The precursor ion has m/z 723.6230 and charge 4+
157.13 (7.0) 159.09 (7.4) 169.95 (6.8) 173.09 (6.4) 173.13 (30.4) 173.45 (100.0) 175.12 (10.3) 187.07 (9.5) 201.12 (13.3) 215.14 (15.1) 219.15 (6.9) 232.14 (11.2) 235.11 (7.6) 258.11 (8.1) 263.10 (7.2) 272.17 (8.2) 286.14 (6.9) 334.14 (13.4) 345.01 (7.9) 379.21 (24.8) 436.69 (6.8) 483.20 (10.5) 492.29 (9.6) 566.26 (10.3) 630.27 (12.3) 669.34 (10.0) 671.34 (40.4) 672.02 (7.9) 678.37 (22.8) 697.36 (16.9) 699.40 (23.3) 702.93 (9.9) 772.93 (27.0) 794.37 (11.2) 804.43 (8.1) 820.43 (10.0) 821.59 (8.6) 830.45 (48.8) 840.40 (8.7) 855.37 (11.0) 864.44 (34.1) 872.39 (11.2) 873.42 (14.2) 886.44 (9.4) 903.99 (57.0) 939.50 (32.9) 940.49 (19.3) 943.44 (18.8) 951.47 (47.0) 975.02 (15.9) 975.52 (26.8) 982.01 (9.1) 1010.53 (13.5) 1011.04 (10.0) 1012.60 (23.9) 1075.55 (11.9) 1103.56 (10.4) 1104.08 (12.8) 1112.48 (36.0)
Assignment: SLEENLGEAAAFDFGQSLPVKEEVLAK, 0.90
Formula: C129H203N31O44 | Theoretical neutral mass: 2890.4600 Da | Precursor mass error: +1.0 ppm | Matched intensity: 37% | Bonds covered: 10 of 26 | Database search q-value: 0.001 | Organism: Enterocloster citroniae | Precursor neutral mass: 2890.463 Da | Stretches of unproven order: S1-L2, E3-L6, G7-E8, G15-L18, P19-K27
Interpreted peaks: a2+ = 173.13 | b2+ = 201.12 | int(GEA) = 258.11 | int(AFD) = 334.14 | y13++ = 699.40 | y14++ = 772.93 | y15++ = 830.45 | b8-NH3+ = 855.37 | b8+ = 872.39 | y16++ = 903.99 | y17++ = 939.50 | b9+ = 943.44 | y18++ = 975.02 | y18++ isotope = 975.52 | y19++ = 1010.53 | y9+ = 1012.60 | y21++ = 1103.56

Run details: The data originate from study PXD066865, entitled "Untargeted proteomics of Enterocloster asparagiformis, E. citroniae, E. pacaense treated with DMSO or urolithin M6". Sample details: material: cell lysate; treatment: vehicle (DMSO); time: 4 h. The peptides result from digestion with trypsin. Instrument of acquisition: Orbitrap Fusion.